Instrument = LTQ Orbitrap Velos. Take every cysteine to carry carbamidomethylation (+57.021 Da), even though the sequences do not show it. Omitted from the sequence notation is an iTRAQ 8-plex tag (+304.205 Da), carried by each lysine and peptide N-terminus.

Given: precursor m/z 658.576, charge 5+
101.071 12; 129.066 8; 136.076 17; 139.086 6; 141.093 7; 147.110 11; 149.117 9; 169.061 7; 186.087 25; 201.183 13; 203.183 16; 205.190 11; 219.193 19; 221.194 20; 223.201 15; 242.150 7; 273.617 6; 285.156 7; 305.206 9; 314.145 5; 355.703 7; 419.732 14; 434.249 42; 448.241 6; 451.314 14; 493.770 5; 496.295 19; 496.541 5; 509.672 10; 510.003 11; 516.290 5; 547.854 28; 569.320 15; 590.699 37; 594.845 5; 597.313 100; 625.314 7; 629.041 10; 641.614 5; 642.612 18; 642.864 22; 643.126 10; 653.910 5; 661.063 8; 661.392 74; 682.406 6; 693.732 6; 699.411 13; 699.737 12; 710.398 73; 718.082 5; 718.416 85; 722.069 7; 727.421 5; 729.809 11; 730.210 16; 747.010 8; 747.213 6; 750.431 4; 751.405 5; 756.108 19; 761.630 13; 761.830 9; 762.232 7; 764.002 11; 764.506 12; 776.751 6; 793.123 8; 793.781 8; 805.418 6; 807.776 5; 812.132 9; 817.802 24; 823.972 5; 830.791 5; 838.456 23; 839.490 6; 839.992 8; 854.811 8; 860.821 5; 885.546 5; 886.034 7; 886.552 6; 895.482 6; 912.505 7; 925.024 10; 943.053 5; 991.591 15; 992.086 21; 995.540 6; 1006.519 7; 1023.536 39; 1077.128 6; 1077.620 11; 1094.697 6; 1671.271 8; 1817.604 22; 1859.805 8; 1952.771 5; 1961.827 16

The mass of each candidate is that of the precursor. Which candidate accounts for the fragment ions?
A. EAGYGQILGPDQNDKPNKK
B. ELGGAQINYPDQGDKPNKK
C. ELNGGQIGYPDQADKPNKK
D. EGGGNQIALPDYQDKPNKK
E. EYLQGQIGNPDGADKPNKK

Answer: E

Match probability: 0.99
Peaks accounted for: 451.31 [y1]; 1094.70 [y4]; 547.85 [y4 2+]; 764.00 [y5 2+]; 509.67 [y5 3+]; 885.55 [y8 2+]; 590.70 [y8 3+]; 943.05 [y9 2+]; 629.04 [y9 3+]; 991.59 [y10 2+]; 661.39 [y10 3+]; 699.41 [y11 3+]; 1077.13 [y12 2+]; 718.42 [y12 3+]; 756.11 [y13 3+]; 817.80 [y15 3+]; 434.25 [b1]; 597.31 [b2]; 710.40 [b3]; 838.46 [b4]; 895.48 [b5]; 1023.54 [b6]; 1006.52 [b6-NH3]; 569.32 [a2]; 682.41 [a3]; 995.54 [a6]; 129.07 [int(GA)]; 186.09 [int(QG)]; 242.15 [int(LQ)]; 285.16 [int(IGN)]; 314.15 [int(QGQ)]; 101.07 [immonium Q]; 136.08 [immonium Y]; 305.21 [whole tag]; 510.00 [y5 3+ iso1]; 699.74 [y11 3+ iso1]; 764.51 [y5 2+ iso1]; 886.03 [y8 2+ iso1]; 992.09 [y10 2+ iso1]; 1077.62 [y12 2+ iso1]